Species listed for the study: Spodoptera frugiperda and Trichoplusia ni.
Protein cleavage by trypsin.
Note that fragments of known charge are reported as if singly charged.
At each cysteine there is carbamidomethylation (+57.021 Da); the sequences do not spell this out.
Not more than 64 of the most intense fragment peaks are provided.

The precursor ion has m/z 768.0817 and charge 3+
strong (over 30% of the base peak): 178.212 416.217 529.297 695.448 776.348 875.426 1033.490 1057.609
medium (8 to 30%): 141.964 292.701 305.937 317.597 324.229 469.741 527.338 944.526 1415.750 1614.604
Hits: {"[Acetyl]-SKFDTLPILLVSAVDEATANR": "90%"}
PTMs: acetylation on the N-terminus
Molecular formula: C102H168N26O34
Intensity explained: 47%
Bonds covered: 6 of 20
Protein match: Uncharacterized protein LOC113501381 (LOC113501381, A0A7E5WCE1)
Location: 2-22
Annotated peaks: y7 = 776.348 | y8 = 875.426 | y10 = 1033.490 | b7 2+ = 416.217 | b8 = 944.526 | b9 = 1057.609 | b9 2+ = 529.297 | LPI internal = 324.229